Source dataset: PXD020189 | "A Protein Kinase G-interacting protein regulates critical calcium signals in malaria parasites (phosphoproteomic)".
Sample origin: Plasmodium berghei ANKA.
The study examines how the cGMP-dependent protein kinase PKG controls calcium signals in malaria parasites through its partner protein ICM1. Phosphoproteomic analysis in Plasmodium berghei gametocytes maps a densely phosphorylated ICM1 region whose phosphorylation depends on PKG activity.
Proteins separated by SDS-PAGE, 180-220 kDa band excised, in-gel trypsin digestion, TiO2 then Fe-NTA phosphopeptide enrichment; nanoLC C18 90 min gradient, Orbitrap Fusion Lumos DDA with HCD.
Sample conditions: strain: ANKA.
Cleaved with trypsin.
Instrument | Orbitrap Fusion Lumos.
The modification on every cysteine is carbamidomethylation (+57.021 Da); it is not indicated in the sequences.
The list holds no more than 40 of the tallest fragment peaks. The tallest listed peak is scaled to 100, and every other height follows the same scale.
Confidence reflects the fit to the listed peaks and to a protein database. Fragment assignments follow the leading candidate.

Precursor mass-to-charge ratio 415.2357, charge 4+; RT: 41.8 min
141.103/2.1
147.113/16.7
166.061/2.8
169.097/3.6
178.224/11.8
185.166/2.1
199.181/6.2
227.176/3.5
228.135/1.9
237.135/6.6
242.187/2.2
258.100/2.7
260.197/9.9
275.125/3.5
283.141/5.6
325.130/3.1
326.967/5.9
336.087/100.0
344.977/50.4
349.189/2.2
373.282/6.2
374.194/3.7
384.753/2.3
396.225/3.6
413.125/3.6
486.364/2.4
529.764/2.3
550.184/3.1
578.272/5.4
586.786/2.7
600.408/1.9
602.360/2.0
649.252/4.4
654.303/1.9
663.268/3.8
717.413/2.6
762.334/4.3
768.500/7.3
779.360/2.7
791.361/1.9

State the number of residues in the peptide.
The peptide is 14 residues long.

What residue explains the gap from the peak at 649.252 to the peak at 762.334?
Gap of 113.082 observed, consistent with residue mass 113.084 for leucine or isoleucine (L/I).

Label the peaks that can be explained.
147.11 = y1+ +K, 260.20 = y2+ +I, 373.28 = y3+ +L, 486.36 = y4+ +L, 600.41 = y5+ +N, 768.50 = y7+ +PA, 384.75 = y7++, 237.14 = b2+ +VH, 374.19 = b3+ +H, 649.25 = b5+ +CD, 325.13 = b5++, 762.33 = b6+ +L, 529.76 = b9++ +KPA, 586.79 = b10++ +N, 242.19 = y2-H2O+, 578.27 = b10-NH3++, 283.14 = internal PAN, 396.23 = internal PANL, 413.13 = internal HCD, 550.18 = internal HHCD

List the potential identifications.
VHHCDLKPANLLIK, probability 99%

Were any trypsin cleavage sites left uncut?
Missed sites: 0.

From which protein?
Serine/threonine protein kinase, putative (PBANKA_0901100, A0A509AL52), residues 1167 to 1180.

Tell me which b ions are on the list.
b2, b3, b5, b6, b9 and b10.

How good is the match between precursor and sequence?
A theoretical m/z of 415.2356 puts the error at +0.2 ppm.